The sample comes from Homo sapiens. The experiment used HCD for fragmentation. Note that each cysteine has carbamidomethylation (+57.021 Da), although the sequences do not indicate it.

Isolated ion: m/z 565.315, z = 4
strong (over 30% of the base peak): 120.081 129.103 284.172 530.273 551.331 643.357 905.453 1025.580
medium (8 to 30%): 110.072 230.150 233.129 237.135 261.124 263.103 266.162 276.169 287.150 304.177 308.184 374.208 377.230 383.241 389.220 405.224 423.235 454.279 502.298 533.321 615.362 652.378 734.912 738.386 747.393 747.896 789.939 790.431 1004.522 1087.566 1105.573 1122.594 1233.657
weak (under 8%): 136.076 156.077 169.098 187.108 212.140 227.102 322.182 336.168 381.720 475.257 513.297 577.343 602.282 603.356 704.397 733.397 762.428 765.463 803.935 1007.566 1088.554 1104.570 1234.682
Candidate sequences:
* FRPELFDVTKPYITPAVHK	0.99
Modifications: none; Chemical formula: C108H164N26O27; Explained intensity: 88%; Bonds covered: 15 of 18; Protein: N(6)-adenine-specific methyltransferase METTL4 (METTL4, Q8N3J2); Location: 88-106; Species: Homo sapiens
Fragment assignments: 110.072 imm H, 120.081 imm F, 129.103 y1-H2O, 136.076 imm Y, 169.098 internal-PA, 212.140 internal-TK-H2O, 227.102 internal-PE, 230.150 internal-TK, 233.129 internal-PY-CO, 237.135 internal-VH, 261.124 internal-PY, 263.103 internal-FD, 266.162 y2-H2O, 276.169 y5²⁺, 284.172 y2, 287.150 b2-NH3, 304.177 b2, 322.182 b5²⁺, 374.208 internal-PYI, 383.241 y3, 389.220 internal-KPY, 405.224 internal-PAVH, 454.279 y4, 475.257 internal-LFDV, 513.297 y9²⁺, 530.273 b4, 551.331 y5, 577.343 y10²⁺, 602.282 internal-PELFD, 615.362 a5, 643.357 b5, 652.378 y6, 704.397 y18³⁺, 734.912 y13²⁺, 738.386 b12-H2O²⁺, 747.393 b12²⁺, 747.896 b12²⁺+i, 762.428 a6, 765.463 y7, 790.431 b6, 803.935 b13²⁺, 905.453 b7, 1004.522 b8, 1007.566 y9-H2O, 1025.580 y9, 1087.566 b9-H2O, 1105.573 b9, 1233.657 b10